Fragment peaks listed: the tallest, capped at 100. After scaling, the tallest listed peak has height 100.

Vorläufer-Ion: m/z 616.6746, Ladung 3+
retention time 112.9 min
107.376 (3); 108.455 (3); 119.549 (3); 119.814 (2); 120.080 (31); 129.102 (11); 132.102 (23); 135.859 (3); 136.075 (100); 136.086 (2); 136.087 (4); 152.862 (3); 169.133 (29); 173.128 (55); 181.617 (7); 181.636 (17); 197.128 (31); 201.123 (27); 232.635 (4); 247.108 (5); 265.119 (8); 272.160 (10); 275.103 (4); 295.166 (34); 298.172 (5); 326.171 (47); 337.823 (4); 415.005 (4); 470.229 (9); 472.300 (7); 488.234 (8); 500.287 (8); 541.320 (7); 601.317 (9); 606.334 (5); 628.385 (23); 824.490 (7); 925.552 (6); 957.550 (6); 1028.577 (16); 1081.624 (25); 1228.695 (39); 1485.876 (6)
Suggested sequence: SLASEIKPVVGFPVEYL
Chance of being right: 0.99
Runners-up: none
Chemical formula: C88H138N18O25 | Monoisotopic mass: 1847.0081 Da | Mass error: -3.3 ppm | Intensity explained: 75% | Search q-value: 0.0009 | Observed mass: 1847.002 Da
Peaks accounted for:
120.080 → imm. F
132.102 → y1
136.075 → imm. Y
169.133 → int. PV-CO
173.128 → a2
197.128 → int. PV
201.123 → b2
272.160 → b3
295.166 → y2
326.171 → int. PVE
470.229 → b5-H2O
488.234 → b5
500.287 → int. PVVGF
541.320 → b11 2+
601.317 → b6
606.334 → b12-NH3 2+
1081.624 → b11
1228.695 → b12

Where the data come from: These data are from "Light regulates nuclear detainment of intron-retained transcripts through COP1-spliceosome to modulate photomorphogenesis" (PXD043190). Sample: Arabidopsis thaliana. Experimental condition: genotype: DCS2 overexpression (YFP tag); treatment: immunoprecipitation bait DCS2 (YFP tag). Digestion: trypsin. Acquisition: HCD on Orbitrap Fusion.